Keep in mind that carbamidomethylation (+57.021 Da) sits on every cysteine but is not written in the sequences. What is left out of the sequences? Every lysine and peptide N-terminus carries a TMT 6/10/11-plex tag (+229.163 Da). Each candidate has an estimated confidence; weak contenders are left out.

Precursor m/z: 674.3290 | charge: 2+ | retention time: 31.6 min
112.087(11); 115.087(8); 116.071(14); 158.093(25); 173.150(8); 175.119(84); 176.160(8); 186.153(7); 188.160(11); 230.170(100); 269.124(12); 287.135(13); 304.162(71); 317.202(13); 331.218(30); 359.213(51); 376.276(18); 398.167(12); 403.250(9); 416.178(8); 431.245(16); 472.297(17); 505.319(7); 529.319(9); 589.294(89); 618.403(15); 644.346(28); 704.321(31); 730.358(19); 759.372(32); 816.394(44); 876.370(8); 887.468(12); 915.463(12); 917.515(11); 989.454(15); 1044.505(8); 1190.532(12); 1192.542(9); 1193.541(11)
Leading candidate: ELGDDGVEER (90%)
Modifications: only the fixed ones
Protein match: Erythrocyte membrane-associated giant protein antigen 332 (Q9U459)
Organism: Plasmodium falciparum
Observed mass: 1346.643 Da
Order taken from the database: none
Annotated peaks: 230.170 is intact tag, 589.294 is y5, 175.119 is y1, 304.162 is y2, 359.213 is b1, 816.394 is b6, 759.372 is b5, 704.321 is y6, 331.218 is a1, 644.346 is b4, 158.093 is y1-NH3, 472.297 is b2, 989.454 is y9, 287.135 is y2-NH3, 887.468 is a7, 915.463 is b7, 112.087 is Imm-R-NH3, 529.319 is b3, 416.178 is y3-NH3, 1044.505 is b8, 876.370 is y8

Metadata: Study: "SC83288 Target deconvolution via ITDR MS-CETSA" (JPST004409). Material from Plasmodium falciparum was analysed. Digestion: trypsin. Precursors were fragmented using HCD; instrument: Q Exactive.